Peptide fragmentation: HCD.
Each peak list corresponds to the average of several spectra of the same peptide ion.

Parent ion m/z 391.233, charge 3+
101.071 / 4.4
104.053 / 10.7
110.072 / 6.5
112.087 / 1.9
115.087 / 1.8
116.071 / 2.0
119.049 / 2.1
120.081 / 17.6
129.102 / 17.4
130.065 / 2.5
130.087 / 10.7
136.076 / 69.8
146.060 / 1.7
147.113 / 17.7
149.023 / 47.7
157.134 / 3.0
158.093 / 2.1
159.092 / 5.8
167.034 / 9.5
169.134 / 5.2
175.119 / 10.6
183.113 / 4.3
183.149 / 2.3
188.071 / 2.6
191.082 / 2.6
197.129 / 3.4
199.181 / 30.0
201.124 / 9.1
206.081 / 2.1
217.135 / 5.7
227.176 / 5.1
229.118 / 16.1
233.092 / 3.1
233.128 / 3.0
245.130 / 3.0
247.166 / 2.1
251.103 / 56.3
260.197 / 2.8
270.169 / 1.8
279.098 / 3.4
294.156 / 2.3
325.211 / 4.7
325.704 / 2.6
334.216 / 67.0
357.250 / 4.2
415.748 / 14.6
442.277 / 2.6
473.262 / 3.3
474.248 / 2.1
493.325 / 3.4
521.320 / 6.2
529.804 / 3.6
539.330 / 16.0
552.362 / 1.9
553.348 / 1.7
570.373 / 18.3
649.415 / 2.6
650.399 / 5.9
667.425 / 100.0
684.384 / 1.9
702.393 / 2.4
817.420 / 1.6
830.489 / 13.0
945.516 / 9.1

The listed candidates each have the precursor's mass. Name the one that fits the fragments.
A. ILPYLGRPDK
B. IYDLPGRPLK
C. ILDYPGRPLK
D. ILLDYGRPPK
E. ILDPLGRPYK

Answer C: ILDYPGRPLK. b and y ions matched to peaks: 5 for A, 7 for B, 12 for C, 5 for D and 7 for E.

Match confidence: 0.99
Ion assignments: 147.11 (y1); 260.20 (y2); 357.25 (y3); 570.37 (y5); 667.43 (y6); 334.22 (y6(2+)); 830.49 (y7); 415.75 (y7(2+)); 945.52 (y8); 473.26 (y8(2+)); 529.80 (y9(2+)); 227.18 (b2); 129.10 (y1-18); 130.09 (y1-17); 553.35 (y5-17); 650.40 (y6-17); 325.70 (y6-17(2+)); 199.18 (a2); 201.12 (internal-LD-28); 229.12 (internal-LD); 251.10 (internal-DY-28); 279.10 (internal-DY); 474.25 (internal-YPGR); 521.32 (internal-PGRPL); 112.09 (imm(R-17)); 136.08 (imm(Y))